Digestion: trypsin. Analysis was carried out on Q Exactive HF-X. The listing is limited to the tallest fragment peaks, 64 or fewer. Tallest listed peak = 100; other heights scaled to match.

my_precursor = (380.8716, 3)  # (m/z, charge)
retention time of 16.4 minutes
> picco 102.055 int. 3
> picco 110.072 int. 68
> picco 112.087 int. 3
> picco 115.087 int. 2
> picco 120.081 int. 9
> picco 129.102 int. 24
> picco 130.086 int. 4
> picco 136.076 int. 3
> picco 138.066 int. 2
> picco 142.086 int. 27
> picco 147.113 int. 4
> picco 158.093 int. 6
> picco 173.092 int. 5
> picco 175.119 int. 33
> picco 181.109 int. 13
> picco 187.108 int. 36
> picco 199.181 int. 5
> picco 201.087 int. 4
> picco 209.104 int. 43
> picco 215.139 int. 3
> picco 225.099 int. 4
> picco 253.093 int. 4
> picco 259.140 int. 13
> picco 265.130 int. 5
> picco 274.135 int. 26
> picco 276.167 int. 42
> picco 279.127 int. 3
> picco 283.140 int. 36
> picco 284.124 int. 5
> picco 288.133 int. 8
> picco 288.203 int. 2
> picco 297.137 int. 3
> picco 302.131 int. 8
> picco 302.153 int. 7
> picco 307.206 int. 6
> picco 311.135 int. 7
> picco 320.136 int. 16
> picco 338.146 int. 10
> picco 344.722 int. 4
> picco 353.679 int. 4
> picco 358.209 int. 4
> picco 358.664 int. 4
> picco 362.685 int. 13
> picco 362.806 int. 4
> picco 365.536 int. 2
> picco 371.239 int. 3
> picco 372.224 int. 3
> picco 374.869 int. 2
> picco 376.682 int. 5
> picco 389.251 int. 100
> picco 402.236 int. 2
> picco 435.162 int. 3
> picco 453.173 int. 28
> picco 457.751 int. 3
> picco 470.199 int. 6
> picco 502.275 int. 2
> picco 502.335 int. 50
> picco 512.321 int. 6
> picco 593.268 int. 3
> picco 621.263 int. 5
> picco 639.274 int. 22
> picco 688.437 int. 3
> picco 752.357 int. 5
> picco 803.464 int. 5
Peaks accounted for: 175.119 = y1 | 276.167 = y2 | 389.251 = y3 | 502.335 = y4 | 688.437 = y5 | 344.722 = y5^2 | 803.464 = y6 | 402.236 = y6^2 | 502.275 = y8^2 | 209.104 = b2 | 338.146 = b3 | 453.173 = b4 | 639.274 = b5 | 752.357 = b6 | 376.682 = b6^2 | 158.093 = y1-17 | 259.140 = y2-17 | 371.239 = y3-18 | 372.224 = y3-17 | 457.751 = y7-18^2 | 435.162 = b4-18 | 621.263 = b5-18 | 311.135 = b5-18^2 | 181.109 = a2 | 374.869 = precursor-18^3 | 173.092 = internal-AE-28 | 201.087 = internal-AE | 215.139 = internal-IT | 102.055 = imm E | 110.072 = imm H | 112.087 = imm R-17
Sequence: HAEDK(cm)LITR
Match confidence: 75%
Lower-ranked matches: nothing close
Measured neutral mass: 1139.593 Da